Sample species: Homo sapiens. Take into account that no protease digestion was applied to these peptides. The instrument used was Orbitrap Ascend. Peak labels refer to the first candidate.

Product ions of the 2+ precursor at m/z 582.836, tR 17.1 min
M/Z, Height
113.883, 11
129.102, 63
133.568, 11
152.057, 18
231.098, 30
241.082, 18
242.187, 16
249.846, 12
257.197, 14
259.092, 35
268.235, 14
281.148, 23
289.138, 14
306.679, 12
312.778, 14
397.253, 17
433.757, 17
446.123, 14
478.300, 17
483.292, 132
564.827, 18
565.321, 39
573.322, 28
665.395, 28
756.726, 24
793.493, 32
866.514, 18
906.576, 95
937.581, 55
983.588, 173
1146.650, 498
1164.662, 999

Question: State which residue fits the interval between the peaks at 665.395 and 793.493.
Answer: Spacing 128.098 -> lysine (K), residue mass 128.095.

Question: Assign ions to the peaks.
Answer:
- 281.15: y2
- 665.40: y5
- 793.49: y6
- 397.25: y6(2+)
- 906.58: y7
- 259.09: b2
- 983.59: b8
- 241.08: b2-H2O
- 866.51: b7-H2O
- 433.76: b7-H2O(2+)
- 483.29: b8-H2O(2+)
- 231.10: a2
- 1164.66: precursor

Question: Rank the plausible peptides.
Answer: EELKKKQVY [confident, 99%]

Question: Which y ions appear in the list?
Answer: y2, y5, y6 and y7.

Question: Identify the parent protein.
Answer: Angiomotin (AMOT, Q4VCS5), residues 591 to 599.